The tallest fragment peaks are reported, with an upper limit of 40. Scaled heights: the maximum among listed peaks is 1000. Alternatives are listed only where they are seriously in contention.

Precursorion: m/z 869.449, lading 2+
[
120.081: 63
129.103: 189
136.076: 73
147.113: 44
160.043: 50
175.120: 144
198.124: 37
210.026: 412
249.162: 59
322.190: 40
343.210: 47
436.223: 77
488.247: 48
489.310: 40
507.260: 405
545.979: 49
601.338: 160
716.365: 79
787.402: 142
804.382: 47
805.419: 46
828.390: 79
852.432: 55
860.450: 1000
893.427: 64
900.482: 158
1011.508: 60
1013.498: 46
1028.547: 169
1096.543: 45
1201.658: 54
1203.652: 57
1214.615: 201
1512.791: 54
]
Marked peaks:
- y1, 175.12
- a2, 198.12
- b4-NH3, 436.22
- y4, 488.25
- b5-NH3, 507.26
- y5, 601.34
- y6, 716.37
- y7, 787.40
- y14²⁺, 805.42
- precursor-H2O²⁺, 860.45
- y8, 900.48
- y9-NH3, 1011.51
- y9, 1028.55
- y10, 1214.62
- y13, 1512.79
Hits: {"QPLNAWQLADISPER": "99%"}
PTMs: none
Molecular formula: C77H120N22O24
Calculated mass: 1736.8846 Da
Bonds covered: 10 of 14
Residues whose order the peaks leave open: L3-A5, S12-E14

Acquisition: Proteolysis: trypsin. Which instrument? Q Exactive.